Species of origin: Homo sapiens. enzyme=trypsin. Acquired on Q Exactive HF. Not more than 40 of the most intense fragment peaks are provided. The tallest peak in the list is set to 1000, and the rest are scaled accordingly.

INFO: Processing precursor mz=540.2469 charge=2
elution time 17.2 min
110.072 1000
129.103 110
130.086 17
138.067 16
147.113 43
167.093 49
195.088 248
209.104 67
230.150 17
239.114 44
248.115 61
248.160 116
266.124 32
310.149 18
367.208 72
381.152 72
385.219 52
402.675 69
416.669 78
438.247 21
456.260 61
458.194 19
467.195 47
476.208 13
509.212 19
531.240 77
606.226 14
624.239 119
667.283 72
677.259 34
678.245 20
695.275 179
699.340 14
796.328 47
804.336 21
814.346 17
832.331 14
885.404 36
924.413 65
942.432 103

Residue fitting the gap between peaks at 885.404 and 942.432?
Gap of 57.028 observed, consistent with residue mass 57.021 for glycine (G).

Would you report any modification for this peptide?
No, there is none to report.

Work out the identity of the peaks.
* 110.07 = H immonium
* 129.10 = y1-H2O
* 130.09 = y1-NH3
* 147.11 = y1
* 167.09 = a2
* 195.09 = b2
* 209.10 = internal-AH
* 230.15 = y2-H2O
* 239.11 = internal-HT
* 248.12 = b3-H2O
* 248.16 = y2
* 266.12 = b3
* 310.15 = internal-AHT
* 367.21 = y3-H2O
* 381.15 = b4
* 385.22 = y3
* 416.67 = b8++
* 438.25 = y4-H2O
* 456.26 = y4
* 458.19 = b9-H2O++
* 467.20 = b9++
* 509.21 = b5
* 531.24 = prec-H2O++
* 606.23 = b6-H2O
* 624.24 = b6
* 667.28 = a7
* 677.26 = b7-H2O
* 678.25 = b7-NH3
* 695.28 = b7
* 699.34 = y6
* 804.34 = a8
* 832.33 = b8
* 885.40 = y8
* 924.41 = y9-H2O
* 942.43 = y9

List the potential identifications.
- HGADQDAHTK [99%]

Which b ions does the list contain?
b2, b3, b4, b5, b6, b7, b8 and b9.

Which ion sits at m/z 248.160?
m/z 248.160, ion y2, the last 2 residues (TK), charge 1+.

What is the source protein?
Ankyrin-2 (ANK2, Q01484), residues 717 to 726.